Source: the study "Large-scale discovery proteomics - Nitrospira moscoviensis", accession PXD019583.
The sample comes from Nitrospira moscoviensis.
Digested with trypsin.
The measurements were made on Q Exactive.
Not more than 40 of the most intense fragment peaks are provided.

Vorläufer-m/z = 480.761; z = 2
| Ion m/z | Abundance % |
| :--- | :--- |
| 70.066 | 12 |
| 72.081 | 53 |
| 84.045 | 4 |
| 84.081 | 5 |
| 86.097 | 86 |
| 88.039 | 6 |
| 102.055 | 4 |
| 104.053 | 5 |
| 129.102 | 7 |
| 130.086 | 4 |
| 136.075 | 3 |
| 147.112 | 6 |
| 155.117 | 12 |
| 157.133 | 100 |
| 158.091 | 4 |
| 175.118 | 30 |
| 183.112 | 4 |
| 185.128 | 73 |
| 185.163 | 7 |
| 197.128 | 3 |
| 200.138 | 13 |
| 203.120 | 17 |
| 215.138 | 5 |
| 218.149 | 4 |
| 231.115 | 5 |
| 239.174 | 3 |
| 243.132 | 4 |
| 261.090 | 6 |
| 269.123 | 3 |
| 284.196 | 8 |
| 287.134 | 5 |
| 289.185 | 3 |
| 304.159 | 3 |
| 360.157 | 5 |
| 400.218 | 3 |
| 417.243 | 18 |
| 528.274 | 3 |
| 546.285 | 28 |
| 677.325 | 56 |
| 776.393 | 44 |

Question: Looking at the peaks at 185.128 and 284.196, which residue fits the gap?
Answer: The step is 99.068; valine (V) has residue mass 99.068 and matches it.

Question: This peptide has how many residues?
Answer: A total of 8 residues.

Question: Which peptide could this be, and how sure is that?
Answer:
#1 ALVMELER (prob. 99%)

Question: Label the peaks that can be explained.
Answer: 72.081 is Imm-V; 84.045 is Imm-E-H2O; 86.097 is Imm-L/I; 102.055 is Imm-E; 104.053 is Imm-M; 157.133 is a2; 158.091 is y1-NH3; 175.118 is y1; 185.128 is b2; 203.120 is internal VM-CO; 215.138 is internal EL-CO; 231.115 is internal VM; 243.132 is internal EL; 261.090 is internal ME; 284.196 is b3; 287.134 is y2-NH3; 304.159 is y2; 360.157 is internal VME; 400.218 is y3-NH3; 417.243 is y3; 528.274 is y4-H2O; 546.285 is y4; 677.325 is y5; 776.393 is y6

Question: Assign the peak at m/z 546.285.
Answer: m/z 546.285 corresponds to y4, i.e. the last 4 residues (ELER), charge 1+.